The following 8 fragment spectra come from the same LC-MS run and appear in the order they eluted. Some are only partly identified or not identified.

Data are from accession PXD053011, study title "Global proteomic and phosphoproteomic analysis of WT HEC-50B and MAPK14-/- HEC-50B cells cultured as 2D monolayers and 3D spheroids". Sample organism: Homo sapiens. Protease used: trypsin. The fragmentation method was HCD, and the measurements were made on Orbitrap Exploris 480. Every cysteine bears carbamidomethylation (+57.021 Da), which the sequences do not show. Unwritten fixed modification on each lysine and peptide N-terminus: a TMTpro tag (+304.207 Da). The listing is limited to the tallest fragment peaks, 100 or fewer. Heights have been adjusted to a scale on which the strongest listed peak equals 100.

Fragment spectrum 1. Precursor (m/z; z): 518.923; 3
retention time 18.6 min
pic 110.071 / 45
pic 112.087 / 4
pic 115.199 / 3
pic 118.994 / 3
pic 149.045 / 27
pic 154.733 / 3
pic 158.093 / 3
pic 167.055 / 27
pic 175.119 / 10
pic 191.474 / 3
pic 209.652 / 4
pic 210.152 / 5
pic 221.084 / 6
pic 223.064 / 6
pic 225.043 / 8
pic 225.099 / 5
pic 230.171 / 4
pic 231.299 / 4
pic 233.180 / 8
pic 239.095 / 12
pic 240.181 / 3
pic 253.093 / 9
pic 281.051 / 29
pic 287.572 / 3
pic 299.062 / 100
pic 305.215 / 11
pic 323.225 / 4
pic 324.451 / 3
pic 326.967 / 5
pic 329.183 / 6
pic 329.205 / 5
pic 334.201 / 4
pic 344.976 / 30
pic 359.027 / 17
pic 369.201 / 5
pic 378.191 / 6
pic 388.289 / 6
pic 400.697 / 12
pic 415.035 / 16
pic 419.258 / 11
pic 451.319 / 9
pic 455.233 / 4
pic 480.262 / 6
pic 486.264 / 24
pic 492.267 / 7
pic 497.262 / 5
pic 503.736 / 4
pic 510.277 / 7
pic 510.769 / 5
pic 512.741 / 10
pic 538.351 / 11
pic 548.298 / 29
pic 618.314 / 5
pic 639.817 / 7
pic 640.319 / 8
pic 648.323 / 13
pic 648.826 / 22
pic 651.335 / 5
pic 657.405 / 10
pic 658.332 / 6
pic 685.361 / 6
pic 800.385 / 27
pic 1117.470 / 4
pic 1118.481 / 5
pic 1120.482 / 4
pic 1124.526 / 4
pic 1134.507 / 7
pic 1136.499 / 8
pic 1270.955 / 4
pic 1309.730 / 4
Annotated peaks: 451.319 = y1 +K | 618.314 = y2 +S(ph) | 378.191 = y3 2+ +H | 1136.499 = y6 +EHD | 419.258 = b1 +N | 548.298 = b2 +E | 685.361 = b3 +H | 800.385 = b4 +D | 400.697 = b4 2+ | 657.405 = y3-H3PO4 | 329.205 = y3-H3PO4 2+ | 1118.481 = y6-H2O | 503.736 = b6-H3PO4 2+ | 486.264 = precursor-H3PO4 3+ | 110.071 = Imm-H | 305.215 = intact tag
Shortlist:
- NEHDHS(ph)K (99%)
Modified residues: phosphorylation on S6
Bond coverage: 6 of 6
Protein: Peptidyl-prolyl cis-trans isomerase G (PPIG, Q13427)
Location: 528-534

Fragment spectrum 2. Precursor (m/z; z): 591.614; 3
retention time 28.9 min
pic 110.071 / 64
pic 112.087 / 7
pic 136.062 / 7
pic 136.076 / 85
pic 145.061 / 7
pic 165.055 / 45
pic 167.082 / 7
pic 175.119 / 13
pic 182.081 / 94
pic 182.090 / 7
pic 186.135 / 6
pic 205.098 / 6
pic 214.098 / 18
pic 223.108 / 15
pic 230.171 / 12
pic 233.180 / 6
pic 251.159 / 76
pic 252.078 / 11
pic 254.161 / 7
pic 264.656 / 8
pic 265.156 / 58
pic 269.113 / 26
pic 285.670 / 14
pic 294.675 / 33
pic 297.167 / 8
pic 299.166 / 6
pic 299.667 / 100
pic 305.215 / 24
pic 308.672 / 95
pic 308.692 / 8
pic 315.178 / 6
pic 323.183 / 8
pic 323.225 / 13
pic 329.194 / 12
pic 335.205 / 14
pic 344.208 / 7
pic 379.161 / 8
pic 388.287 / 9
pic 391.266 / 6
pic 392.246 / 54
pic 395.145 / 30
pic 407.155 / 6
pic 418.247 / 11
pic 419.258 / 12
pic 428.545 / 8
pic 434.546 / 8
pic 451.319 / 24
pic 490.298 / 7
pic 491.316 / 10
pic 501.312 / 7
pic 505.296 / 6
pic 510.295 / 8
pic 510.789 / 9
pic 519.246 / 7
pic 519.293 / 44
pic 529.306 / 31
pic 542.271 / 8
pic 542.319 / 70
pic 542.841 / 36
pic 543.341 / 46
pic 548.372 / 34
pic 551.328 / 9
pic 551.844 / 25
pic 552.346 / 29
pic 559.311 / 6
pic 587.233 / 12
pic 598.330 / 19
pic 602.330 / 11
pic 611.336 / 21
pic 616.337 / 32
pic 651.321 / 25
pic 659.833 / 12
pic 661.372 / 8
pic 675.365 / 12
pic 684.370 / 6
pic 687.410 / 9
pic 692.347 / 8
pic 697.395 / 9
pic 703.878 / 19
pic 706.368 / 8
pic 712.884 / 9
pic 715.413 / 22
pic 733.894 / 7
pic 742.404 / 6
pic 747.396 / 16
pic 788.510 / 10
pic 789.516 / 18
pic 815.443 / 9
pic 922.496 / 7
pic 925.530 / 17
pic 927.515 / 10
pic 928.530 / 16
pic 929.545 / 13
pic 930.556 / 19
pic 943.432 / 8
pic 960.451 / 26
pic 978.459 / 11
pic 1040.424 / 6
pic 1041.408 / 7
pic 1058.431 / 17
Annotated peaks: 182.081 = y1 +Y | 269.113 = y2 +S | 1058.431 = y9 | 392.246 = b1 +S | 529.306 = b2 +H | 265.156 = b2 2+ | 616.337 = b3 +S | 308.672 = b3 2+ | 715.413 = b4 +V | 960.451 = y9-H3PO4 | 1040.424 = y9-H2O | 1041.408 = y9-NH3 | 598.330 = b3-H2O | 299.667 = b3-H2O 2+ | 697.395 = b4-H2O | 519.293 = b7-H3PO4 2+ | 611.336 = b9-H3PO4 2+ | 651.321 = b9-H2O 2+ | 675.365 = b10-H3PO4 2+ | 703.878 = b11-H3PO4 2+ | 747.396 = b12-H3PO4 2+ | 501.312 = a2 | 687.410 = a4 | 145.061 = int GS | 254.161 = int PR | 110.071 = Imm-H | 112.087 = Imm-R-NH3 | 136.076 = Imm-Y | 305.215 = intact tag
Shortlist:
- SHSVPRS(ph)PSQGSY (98%)
Modified residues: phosphorylation on S7
Bond coverage: 6 of 12
Protein: Pleckstrin homology domain-containing family A member 6 (PLEKHA6, Q9Y2H5)
Location: 453-465

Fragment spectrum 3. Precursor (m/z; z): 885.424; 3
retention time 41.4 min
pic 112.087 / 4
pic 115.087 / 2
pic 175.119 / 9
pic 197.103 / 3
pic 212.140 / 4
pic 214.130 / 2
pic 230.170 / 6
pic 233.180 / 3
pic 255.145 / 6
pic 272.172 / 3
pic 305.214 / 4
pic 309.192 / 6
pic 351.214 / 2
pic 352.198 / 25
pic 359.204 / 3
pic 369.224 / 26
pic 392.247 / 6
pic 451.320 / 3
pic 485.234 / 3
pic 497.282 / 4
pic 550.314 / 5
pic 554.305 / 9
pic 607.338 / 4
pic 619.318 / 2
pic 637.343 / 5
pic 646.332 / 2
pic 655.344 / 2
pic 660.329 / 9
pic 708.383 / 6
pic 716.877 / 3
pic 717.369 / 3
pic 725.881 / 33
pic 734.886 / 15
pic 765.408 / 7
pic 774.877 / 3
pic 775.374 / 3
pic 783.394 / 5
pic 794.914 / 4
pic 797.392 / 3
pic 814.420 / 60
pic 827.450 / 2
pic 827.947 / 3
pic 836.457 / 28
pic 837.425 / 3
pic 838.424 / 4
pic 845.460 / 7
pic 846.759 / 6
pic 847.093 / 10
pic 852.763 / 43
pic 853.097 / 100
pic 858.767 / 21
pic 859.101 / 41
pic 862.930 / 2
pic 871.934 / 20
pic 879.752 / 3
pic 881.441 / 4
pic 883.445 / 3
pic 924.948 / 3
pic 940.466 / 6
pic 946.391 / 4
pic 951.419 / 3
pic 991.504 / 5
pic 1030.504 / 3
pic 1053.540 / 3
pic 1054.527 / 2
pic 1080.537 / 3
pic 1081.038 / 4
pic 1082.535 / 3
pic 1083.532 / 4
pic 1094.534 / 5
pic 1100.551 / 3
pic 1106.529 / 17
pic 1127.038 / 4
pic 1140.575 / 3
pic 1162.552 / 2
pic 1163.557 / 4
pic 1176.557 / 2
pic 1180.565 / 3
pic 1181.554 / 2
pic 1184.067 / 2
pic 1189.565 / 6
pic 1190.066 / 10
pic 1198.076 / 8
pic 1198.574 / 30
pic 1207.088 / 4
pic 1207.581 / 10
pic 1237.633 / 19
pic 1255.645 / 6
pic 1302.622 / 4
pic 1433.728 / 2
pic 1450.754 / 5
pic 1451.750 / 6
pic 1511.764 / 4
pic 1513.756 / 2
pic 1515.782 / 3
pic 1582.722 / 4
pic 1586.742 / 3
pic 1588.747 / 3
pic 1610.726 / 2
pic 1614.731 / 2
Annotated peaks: 175.119 = y1 +R | 272.172 = y2 +P | 369.224 = y3 +P | 497.282 = y4 +Q | 554.305 = y5 +G | 717.369 = y6 +Y | 814.420 = y7 +P | 774.877 = y14 2+ | 392.247 = b1 +S | 550.314 = b3 +GT | 607.338 = b4 +G | 708.383 = b5 +T | 765.408 = b6 +G | 991.504 = b8 +PE | 1106.529 = b9 +D | 1163.557 = b10 +G | 660.329 = b11 2+ +R | 837.425 = b15 2+ | 255.145 = y2-NH3 | 351.214 = y3-H2O | 352.198 = y3-NH3 | 797.392 = y7-NH3 | 883.445 = y8-H3PO4 | 940.466 = y9-H3PO4 | 1053.540 = y10-H3PO4 | 1140.575 = y11-H3PO4 | 1237.633 = y12-H3PO4 | 619.318 = y12-H3PO4 2+ | 1450.754 = y14-H3PO4 | 725.881 = y14-H3PO4 2+ | 783.394 = y15-H3PO4 2+ | 924.948 = y18-H3PO4 2+ | 1302.622 = b11-NH3 | 871.934 = b16-H3PO4 2+ | 1030.504 = b19-H3PO4 2+ | 1094.534 = b20-H3PO4 2+ | 852.763 = precursor-H3PO4 3+ | 879.752 = precursor-NH3 3+ | 214.130 = int GR | 112.087 = Imm-R-NH3 | 305.214 = intact tag | 775.374 = y14 2+ isotope | 853.097 = precursor-H3PO4 3+ isotope | 1451.750 = y14-H3PO4 isotope
Shortlist:
- SGTGTGPEDGRPSLGS(ph)PYGQPPR (99%)
Modified residues: phosphorylation on S16
Bond coverage: 17 of 22
Protein: PDZ and LIM domain protein 4 (PDLIM4, P50479)
Location: 120-142

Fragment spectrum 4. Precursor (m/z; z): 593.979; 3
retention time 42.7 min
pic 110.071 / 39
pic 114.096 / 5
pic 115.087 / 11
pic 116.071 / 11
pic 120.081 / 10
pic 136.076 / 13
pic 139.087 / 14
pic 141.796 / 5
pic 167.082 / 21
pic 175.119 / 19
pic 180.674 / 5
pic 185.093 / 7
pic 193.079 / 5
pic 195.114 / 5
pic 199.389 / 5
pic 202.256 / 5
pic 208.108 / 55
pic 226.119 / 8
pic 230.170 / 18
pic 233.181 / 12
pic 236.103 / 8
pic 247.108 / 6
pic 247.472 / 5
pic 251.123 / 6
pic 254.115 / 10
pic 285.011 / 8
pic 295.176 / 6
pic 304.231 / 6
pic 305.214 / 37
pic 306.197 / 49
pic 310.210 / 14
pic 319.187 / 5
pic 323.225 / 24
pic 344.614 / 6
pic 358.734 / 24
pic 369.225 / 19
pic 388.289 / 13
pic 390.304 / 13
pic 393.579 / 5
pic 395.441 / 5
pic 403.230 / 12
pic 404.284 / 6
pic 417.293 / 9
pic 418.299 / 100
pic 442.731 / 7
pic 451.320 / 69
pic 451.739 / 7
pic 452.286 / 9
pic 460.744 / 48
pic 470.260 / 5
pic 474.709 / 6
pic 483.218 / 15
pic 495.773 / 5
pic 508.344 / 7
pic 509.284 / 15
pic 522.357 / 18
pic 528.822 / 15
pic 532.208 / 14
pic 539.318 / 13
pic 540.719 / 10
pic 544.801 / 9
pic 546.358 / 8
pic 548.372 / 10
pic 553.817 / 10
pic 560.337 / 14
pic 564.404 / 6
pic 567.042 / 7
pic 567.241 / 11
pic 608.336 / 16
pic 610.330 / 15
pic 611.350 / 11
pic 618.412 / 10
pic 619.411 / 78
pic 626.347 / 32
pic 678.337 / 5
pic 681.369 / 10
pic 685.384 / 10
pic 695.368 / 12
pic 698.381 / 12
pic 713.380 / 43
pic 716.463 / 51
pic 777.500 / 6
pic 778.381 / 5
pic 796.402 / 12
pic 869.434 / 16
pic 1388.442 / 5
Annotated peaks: 451.320 = y1 +K | 522.357 = y2 +A | 619.411 = y3 +P | 310.210 = y3 2+ | 716.463 = y4 +P | 358.734 = y4 2+ | 452.286 = b1 +F | 539.318 = b2 +S | 626.347 = b3 +S | 713.380 = b4 +S | 608.336 = b3-H2O | 695.368 = b4-H2O | 869.434 = b6-H3PO4 | 685.384 = a4 | 120.081 = Imm-F | 305.214 = intact tag
Shortlist:
- FSSSSS(ph)PPPAK (90%)
- FSSSS(ph)SPPPAK (10%)
Modified residues: phosphorylation on S6
Bond coverage: 8 of 10
Protein: C-Jun-amino-terminal kinase-interacting protein 3 (MAPK8IP3, Q9UPT6)
Location: 580-590

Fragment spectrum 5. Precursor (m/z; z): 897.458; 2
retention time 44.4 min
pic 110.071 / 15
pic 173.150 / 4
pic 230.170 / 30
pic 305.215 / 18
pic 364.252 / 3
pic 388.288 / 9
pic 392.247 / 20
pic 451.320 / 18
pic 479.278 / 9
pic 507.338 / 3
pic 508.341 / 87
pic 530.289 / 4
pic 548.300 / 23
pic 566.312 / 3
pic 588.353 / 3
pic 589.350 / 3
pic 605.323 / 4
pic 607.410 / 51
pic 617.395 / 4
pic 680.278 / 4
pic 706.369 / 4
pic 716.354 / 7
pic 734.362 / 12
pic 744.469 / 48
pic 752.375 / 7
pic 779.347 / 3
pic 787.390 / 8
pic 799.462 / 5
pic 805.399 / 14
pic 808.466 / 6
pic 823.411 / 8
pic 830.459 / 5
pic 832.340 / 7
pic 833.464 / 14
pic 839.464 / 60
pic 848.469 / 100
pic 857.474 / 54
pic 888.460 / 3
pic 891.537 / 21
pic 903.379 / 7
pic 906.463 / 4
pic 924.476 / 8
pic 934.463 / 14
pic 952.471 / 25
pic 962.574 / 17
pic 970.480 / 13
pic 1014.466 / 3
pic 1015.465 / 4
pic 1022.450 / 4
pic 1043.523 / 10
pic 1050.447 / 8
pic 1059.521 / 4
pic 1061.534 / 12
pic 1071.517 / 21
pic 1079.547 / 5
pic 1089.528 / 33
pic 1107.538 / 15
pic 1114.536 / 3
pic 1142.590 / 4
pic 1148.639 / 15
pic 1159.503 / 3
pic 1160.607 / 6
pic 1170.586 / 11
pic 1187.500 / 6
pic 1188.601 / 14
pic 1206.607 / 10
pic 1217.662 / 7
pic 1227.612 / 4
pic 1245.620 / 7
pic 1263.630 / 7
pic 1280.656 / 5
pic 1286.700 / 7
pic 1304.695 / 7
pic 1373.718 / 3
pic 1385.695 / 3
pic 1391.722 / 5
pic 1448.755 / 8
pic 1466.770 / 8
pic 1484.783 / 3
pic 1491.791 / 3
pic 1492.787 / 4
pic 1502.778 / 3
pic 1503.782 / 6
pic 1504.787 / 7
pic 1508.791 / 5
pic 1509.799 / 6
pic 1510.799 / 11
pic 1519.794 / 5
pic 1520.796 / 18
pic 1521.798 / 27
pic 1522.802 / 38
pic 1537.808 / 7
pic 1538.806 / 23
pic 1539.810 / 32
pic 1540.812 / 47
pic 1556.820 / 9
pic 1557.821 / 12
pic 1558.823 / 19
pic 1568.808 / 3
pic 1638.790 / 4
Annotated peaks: 451.320 = y1 +K | 508.341 = y2 +G | 607.410 = y3 +V | 744.469 = y4 +H | 891.537 = y5 +F | 962.574 = y6 +A | 1148.639 = y8 +GE | 392.247 = b1 +S | 479.278 = b2 +S | 832.340 = b5 +S(ph)GE | 903.379 = b6 +A | 1050.447 = b7 +F | 1187.500 = b8 +H | 566.312 = y8-NH3 2+ | 1217.662 = y9-H3PO4 | 1304.695 = y10-H3PO4 | 548.300 = b3-H3PO4 | 605.323 = b4-H3PO4 | 734.362 = b5-H3PO4 | 805.399 = b6-H3PO4 | 952.471 = b7-H3PO4 | 1089.528 = b8-H3PO4 | 1188.601 = b9-H3PO4 | 1245.620 = b10-H3PO4 | 364.252 = a1 | 1022.450 = a7 | 1159.503 = a8 | 848.469 = precursor-H3PO4 2+ | 888.460 = precursor-H2O 2+ | 110.071 = Imm-H | 305.215 = intact tag
Shortlist:
- SSS(ph)GEAFHVGK (99%)
Modified residues: phosphorylation on S3
Bond coverage: 9 of 10
Protein: Alpha-2-HS-glycoprotein (AHSG, P12763)
Location: 323-333

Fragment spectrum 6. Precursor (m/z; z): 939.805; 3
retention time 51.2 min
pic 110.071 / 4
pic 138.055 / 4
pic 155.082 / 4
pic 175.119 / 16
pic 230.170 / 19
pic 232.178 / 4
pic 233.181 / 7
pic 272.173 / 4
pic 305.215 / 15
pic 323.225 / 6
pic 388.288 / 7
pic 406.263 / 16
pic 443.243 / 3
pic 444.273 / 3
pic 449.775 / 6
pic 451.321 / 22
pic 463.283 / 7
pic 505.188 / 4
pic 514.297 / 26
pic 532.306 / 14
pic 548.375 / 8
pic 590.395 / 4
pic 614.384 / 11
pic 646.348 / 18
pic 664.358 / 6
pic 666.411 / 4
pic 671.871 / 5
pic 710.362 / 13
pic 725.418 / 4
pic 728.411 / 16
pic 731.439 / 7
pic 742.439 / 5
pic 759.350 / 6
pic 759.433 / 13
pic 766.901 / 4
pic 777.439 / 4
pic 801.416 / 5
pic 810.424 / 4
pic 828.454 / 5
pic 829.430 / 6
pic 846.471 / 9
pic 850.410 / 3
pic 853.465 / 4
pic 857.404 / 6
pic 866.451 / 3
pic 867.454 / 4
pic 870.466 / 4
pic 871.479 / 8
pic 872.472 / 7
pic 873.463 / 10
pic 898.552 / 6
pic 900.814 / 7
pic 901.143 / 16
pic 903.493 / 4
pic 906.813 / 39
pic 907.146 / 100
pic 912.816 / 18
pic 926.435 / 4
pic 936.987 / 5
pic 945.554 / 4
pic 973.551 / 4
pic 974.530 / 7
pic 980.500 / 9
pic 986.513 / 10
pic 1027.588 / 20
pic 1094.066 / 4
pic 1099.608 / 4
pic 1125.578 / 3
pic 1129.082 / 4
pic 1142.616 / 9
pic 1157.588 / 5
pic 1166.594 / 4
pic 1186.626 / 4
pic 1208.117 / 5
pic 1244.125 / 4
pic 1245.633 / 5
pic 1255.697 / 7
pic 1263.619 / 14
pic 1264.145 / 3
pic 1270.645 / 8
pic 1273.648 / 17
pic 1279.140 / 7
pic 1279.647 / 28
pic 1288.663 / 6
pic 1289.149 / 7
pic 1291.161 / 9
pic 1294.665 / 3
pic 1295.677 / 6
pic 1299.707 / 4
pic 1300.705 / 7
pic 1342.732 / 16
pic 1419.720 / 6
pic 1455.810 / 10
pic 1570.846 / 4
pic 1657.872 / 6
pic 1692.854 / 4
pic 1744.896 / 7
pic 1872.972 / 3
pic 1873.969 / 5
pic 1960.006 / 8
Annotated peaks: 451.321 = y1 +K | 614.384 = y2 +Y | 742.439 = y3 +Q | 871.479 = y4 +E | 986.513 = y5 +D | 1186.626 = y7 +SL | 1299.707 = y8 +I | 759.350 = b12 2+ | 725.418 = y3-NH3 | 1419.720 = b12-H3PO4 | 710.362 = b12-H3PO4 2+ | 766.901 = b13-H3PO4 2+ | 810.424 = b14-H3PO4 2+ | 850.410 = b14-H2O 2+ | 906.813 = precursor-H3PO4 3+ | 305.215 = intact tag | 907.146 = precursor-H3PO4 3+ isotope | 1300.705 = y8 isotope
Shortlist:
- RTGSNISGAS(ph)SDISLDEQYK as its M+1 isotope (30%)
- RTGSNISGASS(ph)DISLDEQYK as its M+1 isotope (30%)
- RTGSNIS(ph)GASSDISLDEQYK as its M+1 isotope (25%)
- something else (15%)
Protein: Oxysterol-binding protein 1 (OSBP, P22059)
Location: 376-395

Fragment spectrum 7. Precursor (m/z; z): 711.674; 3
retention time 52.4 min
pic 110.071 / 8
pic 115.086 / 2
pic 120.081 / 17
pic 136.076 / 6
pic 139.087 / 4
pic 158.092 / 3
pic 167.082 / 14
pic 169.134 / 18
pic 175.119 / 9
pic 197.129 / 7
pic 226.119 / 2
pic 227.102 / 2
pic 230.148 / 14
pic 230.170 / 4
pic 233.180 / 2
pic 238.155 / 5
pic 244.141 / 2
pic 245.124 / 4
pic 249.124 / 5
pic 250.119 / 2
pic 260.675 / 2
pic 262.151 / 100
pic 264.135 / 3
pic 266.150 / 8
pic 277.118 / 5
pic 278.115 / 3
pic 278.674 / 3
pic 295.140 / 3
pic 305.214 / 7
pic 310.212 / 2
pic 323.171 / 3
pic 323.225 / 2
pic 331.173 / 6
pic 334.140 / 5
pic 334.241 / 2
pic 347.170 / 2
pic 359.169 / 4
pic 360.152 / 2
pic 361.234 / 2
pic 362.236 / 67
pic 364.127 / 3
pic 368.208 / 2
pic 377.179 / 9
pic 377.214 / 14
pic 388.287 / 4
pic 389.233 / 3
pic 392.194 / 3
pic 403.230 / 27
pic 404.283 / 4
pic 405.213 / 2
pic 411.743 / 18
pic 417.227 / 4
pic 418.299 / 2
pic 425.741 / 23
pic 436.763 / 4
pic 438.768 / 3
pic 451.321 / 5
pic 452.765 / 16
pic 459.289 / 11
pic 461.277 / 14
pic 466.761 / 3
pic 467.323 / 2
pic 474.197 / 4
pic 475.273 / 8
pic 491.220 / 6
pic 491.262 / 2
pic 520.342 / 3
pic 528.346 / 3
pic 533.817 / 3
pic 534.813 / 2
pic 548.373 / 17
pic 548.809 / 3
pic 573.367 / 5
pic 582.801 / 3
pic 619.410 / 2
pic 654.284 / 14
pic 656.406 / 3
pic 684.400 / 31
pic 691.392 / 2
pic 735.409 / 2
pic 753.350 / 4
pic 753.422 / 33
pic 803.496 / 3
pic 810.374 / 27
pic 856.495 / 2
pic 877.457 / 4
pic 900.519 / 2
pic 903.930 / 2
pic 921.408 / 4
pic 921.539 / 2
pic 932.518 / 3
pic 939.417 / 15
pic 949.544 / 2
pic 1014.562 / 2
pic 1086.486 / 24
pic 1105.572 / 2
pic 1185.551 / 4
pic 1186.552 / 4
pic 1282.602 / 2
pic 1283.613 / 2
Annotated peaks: 175.119 = y1 +R | 262.151 = y2 +S | 377.179 = y3 +N(deam) | 491.220 = y4 +N | 362.236 = b1 +G | 459.289 = b2 +P | 684.400 = b4 +PQ | 158.092 = y1-NH3 | 244.141 = y2-H2O | 245.124 = y2-NH3 | 359.169 = y3-H2O | 360.152 = y3-NH3 | 474.197 = y4-NH3 | 753.422 = b5-H2O | 949.544 = b7-H2O | 334.241 = a1 | 528.346 = a3 | 656.406 = a4 | 323.171 = int PPQ | 334.140 = int FEG | 120.081 = Imm-F | 136.076 = Imm-Y | 305.214 = intact tag
Shortlist:
- GPPQSPVFEGVY(ph)NN(deam)SR (35%)
- GPPQS(ph)PVFEGVYNNSR as its M+1 isotope (10%)
- something else (55%)

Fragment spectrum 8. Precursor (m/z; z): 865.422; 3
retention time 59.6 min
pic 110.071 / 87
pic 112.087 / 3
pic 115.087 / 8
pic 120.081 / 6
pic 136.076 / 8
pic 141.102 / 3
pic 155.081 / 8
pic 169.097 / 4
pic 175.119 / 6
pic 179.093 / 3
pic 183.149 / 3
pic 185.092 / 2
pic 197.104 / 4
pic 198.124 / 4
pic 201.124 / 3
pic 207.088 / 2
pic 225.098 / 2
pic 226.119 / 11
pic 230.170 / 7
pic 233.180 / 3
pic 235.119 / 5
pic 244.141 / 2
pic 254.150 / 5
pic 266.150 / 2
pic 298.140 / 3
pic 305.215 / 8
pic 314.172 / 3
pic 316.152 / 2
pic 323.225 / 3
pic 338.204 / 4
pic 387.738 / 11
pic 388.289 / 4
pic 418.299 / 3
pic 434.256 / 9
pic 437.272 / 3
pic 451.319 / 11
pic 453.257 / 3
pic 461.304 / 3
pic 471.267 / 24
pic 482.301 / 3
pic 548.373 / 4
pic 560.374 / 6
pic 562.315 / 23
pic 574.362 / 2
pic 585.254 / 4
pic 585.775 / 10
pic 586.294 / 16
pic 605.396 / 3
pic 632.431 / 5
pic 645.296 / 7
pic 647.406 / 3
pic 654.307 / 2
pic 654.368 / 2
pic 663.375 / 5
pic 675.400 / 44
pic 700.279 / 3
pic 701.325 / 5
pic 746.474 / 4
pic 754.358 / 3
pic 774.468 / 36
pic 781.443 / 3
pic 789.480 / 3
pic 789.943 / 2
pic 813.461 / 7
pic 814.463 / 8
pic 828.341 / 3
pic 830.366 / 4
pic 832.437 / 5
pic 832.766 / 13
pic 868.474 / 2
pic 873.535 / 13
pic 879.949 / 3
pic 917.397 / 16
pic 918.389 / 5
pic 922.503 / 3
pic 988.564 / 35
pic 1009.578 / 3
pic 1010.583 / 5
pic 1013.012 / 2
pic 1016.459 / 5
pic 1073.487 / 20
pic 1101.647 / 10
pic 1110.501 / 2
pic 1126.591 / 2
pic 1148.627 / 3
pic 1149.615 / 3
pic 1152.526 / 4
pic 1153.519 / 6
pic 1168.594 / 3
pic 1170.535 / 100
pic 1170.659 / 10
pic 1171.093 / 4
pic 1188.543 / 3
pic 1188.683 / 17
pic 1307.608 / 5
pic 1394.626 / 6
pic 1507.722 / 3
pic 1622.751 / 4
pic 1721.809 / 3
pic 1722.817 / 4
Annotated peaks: 175.119 = y1 +R | 434.256 = b1 +E | 562.315 = b2 +Q | 675.400 = b3 +I | 774.468 = b4 +V | 873.535 = b5 +V | 988.564 = b6 +D | 1101.647 = b7 +L | 1188.683 = b8 +S | 663.375 = b9 2+ +H | 789.943 = b12 2+ +PGV | 1013.012 = b16 2+ | 244.141 = y2-H3PO4 | 471.267 = y4-H3PO4 | 586.294 = y5-H3PO4 | 701.325 = y6-H3PO4 | 830.366 = y7-H3PO4 | 917.397 = y8-H3PO4 | 1073.487 = y10-H3PO4 | 1170.535 = y11-H3PO4 | 585.775 = y11-H3PO4 2+ | 1307.608 = y12-H3PO4 | 654.307 = y12-H3PO4 2+ | 1394.626 = y13-H3PO4 | 1507.722 = y14-H3PO4 | 754.358 = y14-H3PO4 2+ | 1622.751 = y15-H3PO4 | 1721.809 = y16-H3PO4 | 1170.659 = b8-H2O | 654.368 = b9-H2O 2+ | 647.406 = a3 | 746.474 = a4 | 832.437 = precursor-H3PO4 3+ | 155.081 = int PG | 197.104 = int SH-CO | 201.124 = int LS | 207.088 = int SH-H2O | 225.098 = int SH | 235.119 = int HP | 254.150 = int PGV | 298.140 = int DLS-H2O | 314.172 = int VVD | 316.152 = int DLS | 585.254 = int PGVSED | 110.071 = Imm-H | 112.087 = Imm-R-NH3 | 305.215 = intact tag | 832.766 = precursor-H3PO4 3+ isotope | 1722.817 = y16-H3PO4 isotope
Shortlist:
- EQIVVDLSHPGVSEDDQVS(ph)R as its M+1 isotope (99%)
Modified residues: phosphorylation on S19
Bond coverage: 12 of 19
Protein: UDP-glucose 6-dehydrogenase (UGDH, O60701)
Location: 374-393